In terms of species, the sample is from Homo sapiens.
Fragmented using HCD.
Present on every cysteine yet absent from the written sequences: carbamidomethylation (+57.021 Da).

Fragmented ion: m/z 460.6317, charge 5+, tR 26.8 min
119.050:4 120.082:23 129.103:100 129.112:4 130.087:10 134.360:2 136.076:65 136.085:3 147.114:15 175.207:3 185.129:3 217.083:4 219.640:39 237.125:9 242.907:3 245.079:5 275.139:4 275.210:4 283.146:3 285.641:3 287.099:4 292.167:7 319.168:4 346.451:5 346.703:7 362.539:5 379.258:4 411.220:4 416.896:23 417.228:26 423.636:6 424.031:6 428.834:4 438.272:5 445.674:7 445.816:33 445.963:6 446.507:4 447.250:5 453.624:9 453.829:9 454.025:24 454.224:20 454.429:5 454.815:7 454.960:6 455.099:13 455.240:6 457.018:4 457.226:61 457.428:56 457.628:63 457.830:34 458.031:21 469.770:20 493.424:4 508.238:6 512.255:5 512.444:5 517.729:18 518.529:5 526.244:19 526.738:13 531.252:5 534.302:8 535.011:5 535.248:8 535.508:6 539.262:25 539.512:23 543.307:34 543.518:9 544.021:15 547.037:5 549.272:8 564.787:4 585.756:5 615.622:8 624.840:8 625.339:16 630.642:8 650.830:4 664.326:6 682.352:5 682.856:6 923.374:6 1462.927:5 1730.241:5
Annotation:
y_1 +K	147.114
y_2 +K	275.210
y_3 +Y	438.272
y_3++	219.640
y_7++	469.770
y_8++ +F	543.307
y_8+++	362.539
y_9++ +Y	624.840
y_9+++	416.896
y_10++ +D	682.352
y_10+++	455.240
y_12+++ +GN	512.255
b_9++	526.244
y_1-H2O	129.103
y_1-NH3	130.087
y_8-H2O++	534.302
b_9-NH3++	517.729
precursor-NH3^5	457.226
internal GND	287.099
Imm-F	120.082
Imm-Y	136.076
y_9+++ M+1	417.228
precursor-NH3^5 M+1	457.428
precursor-NH3^5 M+2	457.628
precursor-NH3^5 M+3	457.830
y_10++ M+1	682.856
Best hit: KTYKDEGNDYFKEKDYKK (confidence 90%)
Formula: C104H155N25O34 | Precursor mass error: +2.3 ppm | From protein: Tetratricopeptide repeat protein 4 (TTC4, O95801) | Position in protein: 80-97 | Organism: Homo sapiens | Precursor neutral mass: 2298.122 Da | Order not shown by the fragments: K1-E6, G7-N8, K12-D15